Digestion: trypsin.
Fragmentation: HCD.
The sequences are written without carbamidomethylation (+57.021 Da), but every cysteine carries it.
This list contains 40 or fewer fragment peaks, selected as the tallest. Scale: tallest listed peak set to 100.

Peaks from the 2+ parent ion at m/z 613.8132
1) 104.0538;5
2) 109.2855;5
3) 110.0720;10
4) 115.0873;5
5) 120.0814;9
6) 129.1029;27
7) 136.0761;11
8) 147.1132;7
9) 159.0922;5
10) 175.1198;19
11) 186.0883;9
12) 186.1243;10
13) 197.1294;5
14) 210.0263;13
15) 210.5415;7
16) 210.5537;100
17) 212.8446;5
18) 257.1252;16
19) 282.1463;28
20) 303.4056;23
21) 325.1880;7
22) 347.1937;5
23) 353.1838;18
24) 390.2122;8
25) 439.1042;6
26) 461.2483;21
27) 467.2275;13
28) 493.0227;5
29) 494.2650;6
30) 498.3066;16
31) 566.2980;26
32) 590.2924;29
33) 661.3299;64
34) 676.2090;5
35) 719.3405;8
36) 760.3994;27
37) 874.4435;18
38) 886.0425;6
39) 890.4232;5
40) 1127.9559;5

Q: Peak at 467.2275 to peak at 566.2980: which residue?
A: The residue mass of valine (V) is 99.0684, which matches the gap of 99.0705.

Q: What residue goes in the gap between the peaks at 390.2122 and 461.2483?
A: The separation is 71.0361, consistent with alanine (A) at residue mass 71.0371.

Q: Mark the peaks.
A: 175.1198 y1+, 186.0883 int(AN), 257.1252 int(AAN), 282.1463 b3+, 325.1880 a4+, 353.1838 b4+, 390.2122 y3+, 461.2483 y4+, 467.2275 b5+, 566.2980 b6+, 590.2924 y5+, 661.3299 y6+, 760.3994 y7+, 874.4435 y8+

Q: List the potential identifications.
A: (-17.03)-QVAANVAEASQR
Confidence: confident

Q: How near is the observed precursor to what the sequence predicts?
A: A theoretical m/z of 613.8098 puts the error at +5.5 ppm.

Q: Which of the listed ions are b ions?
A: b3, b4, b5 and b6.

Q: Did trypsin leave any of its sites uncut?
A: Zero missed sites.

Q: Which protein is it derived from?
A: RH51979p (CG1648, Q8IGD2), residues 131 to 142 (other genes whose proteins hold it: 2).